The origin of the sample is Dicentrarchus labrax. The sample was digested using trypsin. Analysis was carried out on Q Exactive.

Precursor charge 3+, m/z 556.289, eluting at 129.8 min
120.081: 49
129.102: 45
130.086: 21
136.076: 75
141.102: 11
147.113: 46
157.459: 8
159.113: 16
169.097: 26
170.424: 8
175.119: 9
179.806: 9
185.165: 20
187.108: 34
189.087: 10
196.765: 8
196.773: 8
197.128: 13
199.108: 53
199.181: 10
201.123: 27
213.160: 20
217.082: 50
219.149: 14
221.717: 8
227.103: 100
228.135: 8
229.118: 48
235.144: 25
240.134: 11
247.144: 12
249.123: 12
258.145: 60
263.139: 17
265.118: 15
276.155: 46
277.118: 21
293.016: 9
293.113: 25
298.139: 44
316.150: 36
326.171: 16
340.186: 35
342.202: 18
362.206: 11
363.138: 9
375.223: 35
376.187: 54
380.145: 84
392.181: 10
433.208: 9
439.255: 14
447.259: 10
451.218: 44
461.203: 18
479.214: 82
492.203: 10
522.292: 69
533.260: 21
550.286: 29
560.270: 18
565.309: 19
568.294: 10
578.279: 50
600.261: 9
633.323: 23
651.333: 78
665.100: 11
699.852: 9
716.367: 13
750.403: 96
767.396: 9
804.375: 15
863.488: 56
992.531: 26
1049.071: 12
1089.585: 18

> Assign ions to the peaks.
120.081 is Imm-F; 129.102 is y1-18; 130.086 is y1-17; 136.076 is Imm-Y; 147.113 is y1; 159.113 is a2; 169.097 is b2-18; 185.165 is internal IV-28; 187.108 is b2; 189.087 is internal SE-28; 197.128 is internal VP; 199.108 is internal PE-28; 201.123 is internal VE-28; 213.160 is internal IV; 217.082 is internal SE; 219.149 is internal FV-28; 227.103 is internal PE; 229.118 is internal VE; 235.144 is internal YV-28; 247.144 is internal FV; 249.123 is internal EF-28; 258.145 is y2-18; 263.139 is internal YV; 265.118 is internal EY-28; 276.155 is y2; 277.118 is internal EF; 293.113 is internal EY; 298.139 is b3-18; 316.150 is b3; 326.171 is y5^2; 340.186 is internal PEI; 342.202 is internal EIV; 375.223 is y3; 376.187 is internal VEF; 380.145 is internal SEY; 392.181 is internal EYV; 439.255 is internal VPEI; 451.218 is a4; 461.203 is b4-18; 479.214 is b4; 522.292 is y4; 550.286 is precursor-18^3; 560.270 is b5-18; 568.294 is internal PEIVE; 578.279 is b5; 633.323 is y5-18; 651.333 is y5; 750.403 is y6; 804.375 is b7; 863.488 is y7; 992.531 is y8; 1089.585 is y9

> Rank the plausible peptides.
VSEYVPEIVEFVEK (confidence 99%)

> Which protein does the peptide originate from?
Cysteine--tRNA ligase, cytoplasmic (cars1, A0A8C4EUS7), residues 330 to 343.

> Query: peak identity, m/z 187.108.
The signal at m/z 187.108 is annotated b2: the first 2 residues (VS), charge 1+.

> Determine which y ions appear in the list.
y1, y2, y3, y4, y5, y6, y7, y8 and y9.